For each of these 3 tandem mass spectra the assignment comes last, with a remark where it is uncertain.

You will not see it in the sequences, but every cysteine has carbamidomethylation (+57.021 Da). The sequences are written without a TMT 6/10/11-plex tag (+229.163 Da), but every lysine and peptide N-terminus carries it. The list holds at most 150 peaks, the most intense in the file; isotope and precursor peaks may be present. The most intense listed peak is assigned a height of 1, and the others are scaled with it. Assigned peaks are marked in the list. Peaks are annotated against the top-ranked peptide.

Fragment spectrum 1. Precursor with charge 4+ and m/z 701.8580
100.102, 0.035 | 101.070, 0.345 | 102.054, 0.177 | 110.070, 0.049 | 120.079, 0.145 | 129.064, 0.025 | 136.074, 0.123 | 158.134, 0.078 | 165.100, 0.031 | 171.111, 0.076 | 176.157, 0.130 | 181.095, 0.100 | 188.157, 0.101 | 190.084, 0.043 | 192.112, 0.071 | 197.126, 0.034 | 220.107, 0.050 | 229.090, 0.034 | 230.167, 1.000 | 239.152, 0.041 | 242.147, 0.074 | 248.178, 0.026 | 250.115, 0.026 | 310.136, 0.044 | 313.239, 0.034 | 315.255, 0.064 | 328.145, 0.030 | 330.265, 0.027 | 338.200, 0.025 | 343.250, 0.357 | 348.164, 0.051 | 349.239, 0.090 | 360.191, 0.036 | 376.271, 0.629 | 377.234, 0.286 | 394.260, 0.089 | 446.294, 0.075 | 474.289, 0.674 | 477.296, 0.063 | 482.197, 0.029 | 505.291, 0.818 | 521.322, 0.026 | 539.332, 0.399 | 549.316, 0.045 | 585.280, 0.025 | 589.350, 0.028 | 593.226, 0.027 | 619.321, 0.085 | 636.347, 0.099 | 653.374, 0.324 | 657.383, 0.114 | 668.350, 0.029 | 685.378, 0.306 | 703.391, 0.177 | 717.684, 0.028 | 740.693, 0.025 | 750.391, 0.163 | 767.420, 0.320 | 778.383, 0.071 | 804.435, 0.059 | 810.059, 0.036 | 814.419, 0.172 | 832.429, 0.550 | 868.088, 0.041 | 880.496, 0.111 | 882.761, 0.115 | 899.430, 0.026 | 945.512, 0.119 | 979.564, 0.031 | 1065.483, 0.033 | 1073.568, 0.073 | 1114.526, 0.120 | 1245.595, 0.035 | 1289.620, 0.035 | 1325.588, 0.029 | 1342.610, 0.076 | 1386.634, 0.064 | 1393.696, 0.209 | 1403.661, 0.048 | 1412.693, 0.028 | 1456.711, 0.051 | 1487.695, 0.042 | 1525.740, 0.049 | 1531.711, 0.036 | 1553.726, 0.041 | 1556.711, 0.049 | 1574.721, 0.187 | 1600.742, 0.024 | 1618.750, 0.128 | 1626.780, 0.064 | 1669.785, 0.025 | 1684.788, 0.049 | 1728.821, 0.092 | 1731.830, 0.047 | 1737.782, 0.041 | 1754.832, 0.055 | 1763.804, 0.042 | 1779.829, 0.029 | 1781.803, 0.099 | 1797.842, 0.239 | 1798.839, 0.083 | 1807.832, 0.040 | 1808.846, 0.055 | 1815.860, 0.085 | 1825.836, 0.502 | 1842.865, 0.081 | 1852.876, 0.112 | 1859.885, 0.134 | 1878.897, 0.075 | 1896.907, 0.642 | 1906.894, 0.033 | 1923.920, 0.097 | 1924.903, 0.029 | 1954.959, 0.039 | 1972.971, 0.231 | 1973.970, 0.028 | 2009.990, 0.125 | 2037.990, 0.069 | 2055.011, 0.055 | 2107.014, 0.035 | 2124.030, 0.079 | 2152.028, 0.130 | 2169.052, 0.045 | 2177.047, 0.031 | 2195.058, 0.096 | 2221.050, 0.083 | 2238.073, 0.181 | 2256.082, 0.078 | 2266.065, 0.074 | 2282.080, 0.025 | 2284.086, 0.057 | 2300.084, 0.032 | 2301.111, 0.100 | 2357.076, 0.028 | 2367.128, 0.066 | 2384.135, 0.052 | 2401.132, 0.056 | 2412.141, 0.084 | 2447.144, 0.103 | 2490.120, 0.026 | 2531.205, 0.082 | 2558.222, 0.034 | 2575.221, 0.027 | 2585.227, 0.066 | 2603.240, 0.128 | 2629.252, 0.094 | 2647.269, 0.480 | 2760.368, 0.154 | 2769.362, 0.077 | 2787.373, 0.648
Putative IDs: none found
Measured neutral mass: 2803.403 Da

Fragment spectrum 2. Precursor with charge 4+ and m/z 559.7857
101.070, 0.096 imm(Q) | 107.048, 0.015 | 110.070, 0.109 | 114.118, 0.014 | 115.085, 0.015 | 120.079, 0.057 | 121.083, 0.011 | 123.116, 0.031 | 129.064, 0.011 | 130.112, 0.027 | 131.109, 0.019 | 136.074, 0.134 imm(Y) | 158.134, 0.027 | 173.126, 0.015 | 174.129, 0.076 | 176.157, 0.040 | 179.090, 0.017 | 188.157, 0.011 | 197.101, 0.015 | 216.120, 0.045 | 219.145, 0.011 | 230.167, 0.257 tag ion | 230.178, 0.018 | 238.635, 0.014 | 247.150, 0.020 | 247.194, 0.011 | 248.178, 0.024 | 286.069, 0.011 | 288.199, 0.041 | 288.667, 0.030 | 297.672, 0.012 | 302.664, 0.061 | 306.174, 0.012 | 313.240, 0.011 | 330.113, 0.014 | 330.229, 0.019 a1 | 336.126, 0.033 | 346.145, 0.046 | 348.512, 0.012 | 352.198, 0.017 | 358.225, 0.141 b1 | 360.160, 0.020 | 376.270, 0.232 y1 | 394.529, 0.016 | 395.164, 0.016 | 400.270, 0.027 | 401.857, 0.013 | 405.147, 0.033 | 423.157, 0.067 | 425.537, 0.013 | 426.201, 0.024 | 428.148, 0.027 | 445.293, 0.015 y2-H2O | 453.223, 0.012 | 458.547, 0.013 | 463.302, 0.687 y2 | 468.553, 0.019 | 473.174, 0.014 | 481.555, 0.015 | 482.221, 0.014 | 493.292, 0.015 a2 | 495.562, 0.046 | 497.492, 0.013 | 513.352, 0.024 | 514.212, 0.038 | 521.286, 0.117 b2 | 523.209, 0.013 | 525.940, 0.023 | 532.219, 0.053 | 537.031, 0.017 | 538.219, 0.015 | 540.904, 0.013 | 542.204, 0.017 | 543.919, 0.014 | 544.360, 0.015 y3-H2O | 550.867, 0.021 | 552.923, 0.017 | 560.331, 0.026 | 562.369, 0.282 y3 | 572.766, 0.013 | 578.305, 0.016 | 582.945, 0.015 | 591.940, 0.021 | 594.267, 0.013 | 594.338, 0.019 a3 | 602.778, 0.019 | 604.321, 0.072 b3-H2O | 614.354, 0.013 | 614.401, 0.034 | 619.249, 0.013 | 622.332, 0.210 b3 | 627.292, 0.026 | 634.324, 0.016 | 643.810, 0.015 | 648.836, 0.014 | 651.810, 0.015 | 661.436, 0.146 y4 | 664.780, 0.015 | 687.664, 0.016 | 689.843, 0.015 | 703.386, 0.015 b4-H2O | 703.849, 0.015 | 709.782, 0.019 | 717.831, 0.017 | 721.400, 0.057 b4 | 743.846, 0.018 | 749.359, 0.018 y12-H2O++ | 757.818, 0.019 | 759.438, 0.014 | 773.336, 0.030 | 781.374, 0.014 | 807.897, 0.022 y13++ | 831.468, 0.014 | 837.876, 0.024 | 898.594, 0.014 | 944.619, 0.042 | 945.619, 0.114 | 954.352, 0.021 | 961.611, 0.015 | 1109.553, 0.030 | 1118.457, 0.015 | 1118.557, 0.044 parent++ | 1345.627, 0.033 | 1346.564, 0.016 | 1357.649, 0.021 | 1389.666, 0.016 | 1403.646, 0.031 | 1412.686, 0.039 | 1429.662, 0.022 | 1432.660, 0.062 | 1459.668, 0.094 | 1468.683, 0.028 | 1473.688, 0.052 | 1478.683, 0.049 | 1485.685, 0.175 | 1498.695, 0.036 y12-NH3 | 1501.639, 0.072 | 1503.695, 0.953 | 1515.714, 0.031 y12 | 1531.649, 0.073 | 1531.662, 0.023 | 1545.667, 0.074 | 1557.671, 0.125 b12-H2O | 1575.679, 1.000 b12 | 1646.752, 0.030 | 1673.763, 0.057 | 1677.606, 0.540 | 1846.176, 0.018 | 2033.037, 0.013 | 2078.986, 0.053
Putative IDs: {"QYTVQALCAASDVVSK, carrying a calcium ion in place of two protons (+37.947 Da) at an undetermined site": "90%"}
Measured neutral mass: 2235.114 Da

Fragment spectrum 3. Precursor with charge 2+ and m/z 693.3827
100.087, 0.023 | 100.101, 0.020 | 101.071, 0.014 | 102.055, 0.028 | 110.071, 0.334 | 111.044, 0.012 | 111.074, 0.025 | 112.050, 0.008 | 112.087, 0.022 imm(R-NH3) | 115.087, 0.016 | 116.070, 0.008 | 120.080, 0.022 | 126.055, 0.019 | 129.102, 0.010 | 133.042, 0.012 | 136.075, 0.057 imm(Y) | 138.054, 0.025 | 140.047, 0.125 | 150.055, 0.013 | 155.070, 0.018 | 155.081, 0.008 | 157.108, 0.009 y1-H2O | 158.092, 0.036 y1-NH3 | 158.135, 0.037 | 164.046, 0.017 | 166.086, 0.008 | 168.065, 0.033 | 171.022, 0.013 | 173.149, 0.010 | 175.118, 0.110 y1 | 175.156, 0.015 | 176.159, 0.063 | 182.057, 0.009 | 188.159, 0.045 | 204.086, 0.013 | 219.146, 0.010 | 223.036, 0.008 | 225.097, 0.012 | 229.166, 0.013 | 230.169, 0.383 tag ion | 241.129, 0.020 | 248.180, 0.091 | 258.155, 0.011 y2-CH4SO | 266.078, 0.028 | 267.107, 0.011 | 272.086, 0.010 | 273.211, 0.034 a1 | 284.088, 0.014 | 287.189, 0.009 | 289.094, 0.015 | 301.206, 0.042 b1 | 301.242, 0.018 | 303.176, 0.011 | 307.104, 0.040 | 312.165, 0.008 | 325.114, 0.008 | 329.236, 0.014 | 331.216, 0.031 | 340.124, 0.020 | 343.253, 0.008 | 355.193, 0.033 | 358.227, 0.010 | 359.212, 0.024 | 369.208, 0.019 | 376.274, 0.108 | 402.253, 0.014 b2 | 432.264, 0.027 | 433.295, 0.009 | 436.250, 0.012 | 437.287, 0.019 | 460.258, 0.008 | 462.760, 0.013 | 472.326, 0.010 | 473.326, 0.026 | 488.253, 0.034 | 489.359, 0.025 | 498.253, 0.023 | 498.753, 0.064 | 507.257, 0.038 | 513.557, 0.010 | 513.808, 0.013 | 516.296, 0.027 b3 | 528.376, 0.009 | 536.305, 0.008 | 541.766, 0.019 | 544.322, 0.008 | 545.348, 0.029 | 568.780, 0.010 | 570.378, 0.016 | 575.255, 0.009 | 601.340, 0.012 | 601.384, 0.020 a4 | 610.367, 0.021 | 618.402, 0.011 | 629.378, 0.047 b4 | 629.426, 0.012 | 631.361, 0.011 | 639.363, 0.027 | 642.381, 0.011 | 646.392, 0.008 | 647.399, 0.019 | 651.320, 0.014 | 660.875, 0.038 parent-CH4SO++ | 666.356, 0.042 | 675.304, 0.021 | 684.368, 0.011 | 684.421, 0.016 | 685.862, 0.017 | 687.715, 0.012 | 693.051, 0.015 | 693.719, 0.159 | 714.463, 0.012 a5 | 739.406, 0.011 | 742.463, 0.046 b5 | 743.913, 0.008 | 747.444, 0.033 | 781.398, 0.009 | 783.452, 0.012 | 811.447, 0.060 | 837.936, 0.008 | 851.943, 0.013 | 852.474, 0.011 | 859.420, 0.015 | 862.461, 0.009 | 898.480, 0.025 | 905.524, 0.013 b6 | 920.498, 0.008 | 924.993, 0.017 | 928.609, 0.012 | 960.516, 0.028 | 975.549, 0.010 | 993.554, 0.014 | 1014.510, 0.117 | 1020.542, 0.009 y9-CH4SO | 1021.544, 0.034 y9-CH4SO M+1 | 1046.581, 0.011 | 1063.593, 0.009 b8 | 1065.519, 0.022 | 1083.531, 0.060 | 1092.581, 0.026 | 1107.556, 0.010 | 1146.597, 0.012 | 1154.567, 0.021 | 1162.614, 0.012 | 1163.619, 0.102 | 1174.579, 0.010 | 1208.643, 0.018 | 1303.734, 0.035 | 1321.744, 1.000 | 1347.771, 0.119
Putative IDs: {"ATNIIYSAM[Oxidation]R at M+1": "75%"}
Measured neutral mass: 1384.751 Da (M+1 peak)

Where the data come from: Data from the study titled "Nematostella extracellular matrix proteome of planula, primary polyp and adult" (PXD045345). Species sampled: Nematostella vectensis. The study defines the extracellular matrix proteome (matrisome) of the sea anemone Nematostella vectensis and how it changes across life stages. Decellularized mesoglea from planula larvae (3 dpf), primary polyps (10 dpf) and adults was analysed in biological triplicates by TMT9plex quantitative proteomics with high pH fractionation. Recorded for this sample: material: decellularized mesoglea (extracellular matrix). Protease: trypsin. Recorded on Q Exactive.